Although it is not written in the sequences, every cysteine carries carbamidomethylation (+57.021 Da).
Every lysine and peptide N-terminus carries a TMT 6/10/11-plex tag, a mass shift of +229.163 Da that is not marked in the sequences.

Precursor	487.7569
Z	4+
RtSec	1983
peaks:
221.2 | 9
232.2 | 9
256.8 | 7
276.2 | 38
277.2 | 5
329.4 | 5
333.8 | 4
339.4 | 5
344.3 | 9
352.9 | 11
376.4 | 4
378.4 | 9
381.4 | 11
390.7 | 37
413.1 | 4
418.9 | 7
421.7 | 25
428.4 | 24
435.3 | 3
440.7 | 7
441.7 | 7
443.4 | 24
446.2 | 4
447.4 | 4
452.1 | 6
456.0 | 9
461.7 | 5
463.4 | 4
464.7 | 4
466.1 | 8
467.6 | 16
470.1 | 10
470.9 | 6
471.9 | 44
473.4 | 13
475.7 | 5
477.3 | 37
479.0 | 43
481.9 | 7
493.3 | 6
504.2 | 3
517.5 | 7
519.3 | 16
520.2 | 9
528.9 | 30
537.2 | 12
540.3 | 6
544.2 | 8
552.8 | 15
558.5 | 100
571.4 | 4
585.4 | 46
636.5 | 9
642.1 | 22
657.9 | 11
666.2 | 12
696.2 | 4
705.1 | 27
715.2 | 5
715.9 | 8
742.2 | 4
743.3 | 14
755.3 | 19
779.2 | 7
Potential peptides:
* NPVHNGHALLM(ox)QDTR [0.99]
Modifications: oxidation on M11; Molecular formula: C79[13C]4H135N26[15N]O25S; Theoretical neutral mass: 1946.9948 Da; Error: +1.9 ppm; Explained intensity: 49%; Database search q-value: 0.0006; From protein: Bifunctional 3'-phosphoadenosine 5'-phosphosulfate synthase 2 (PAPSS2, O95340); Protein positions: 412-426; Species: Homo sapiens
Peak identities: 276.2 [y_2+]; 519.3 [y_4+]; 666.2 [y_5+]; 636.5 [y_11++]; 705.1 [y_12++]; 344.3 [b_1+]; 540.3 [b_3+]; 493.3 [b_7++]; 528.9 [b_8++]; 585.4 [b_9++]; 642.1 [b_10++]; 428.4 [b_10+++]; 477.3 [b_11+++]; 558.5 [b_13+++]; 473.4 [y_8-H2O++]; 390.7 [b_9+++ or y_6++]

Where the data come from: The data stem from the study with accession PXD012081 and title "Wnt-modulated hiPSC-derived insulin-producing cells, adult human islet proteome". The sample originates from Homo sapiens. The sample: run type: fraction series; material: hiPSC-derived pancreatic endocrine cells and adult pancreatic islets (mixed in TMT pool); extract: basic pH reversed-phase peptide fraction. Proteins were digested with trypsin. Fragment spectra were generated by CID and measured on Orbitrap Fusion. Fragment tolerance: 0.5 m/z.